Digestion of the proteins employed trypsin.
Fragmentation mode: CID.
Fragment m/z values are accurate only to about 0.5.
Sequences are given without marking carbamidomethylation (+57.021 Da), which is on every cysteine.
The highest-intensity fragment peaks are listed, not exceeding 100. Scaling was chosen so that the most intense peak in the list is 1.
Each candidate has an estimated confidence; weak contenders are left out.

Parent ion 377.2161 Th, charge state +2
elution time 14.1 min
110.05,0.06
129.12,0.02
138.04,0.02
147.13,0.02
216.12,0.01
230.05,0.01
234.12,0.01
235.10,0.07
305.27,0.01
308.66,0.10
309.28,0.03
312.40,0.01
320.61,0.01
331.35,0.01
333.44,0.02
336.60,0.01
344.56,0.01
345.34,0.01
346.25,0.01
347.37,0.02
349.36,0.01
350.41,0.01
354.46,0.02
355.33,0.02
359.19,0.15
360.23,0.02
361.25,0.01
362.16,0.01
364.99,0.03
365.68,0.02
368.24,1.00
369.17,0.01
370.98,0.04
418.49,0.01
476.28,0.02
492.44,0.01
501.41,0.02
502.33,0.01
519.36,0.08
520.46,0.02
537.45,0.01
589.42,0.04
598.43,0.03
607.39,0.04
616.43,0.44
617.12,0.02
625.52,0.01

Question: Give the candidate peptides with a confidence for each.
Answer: HPTIASK [99%]

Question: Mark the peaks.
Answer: 519.36: y5 | 616.43: y6 | 308.66: y6²⁺ | 235.10: b2 | 607.39: b6 | 598.43: y6-H2O | 589.42: b6-H2O | 368.24: p-H2O²⁺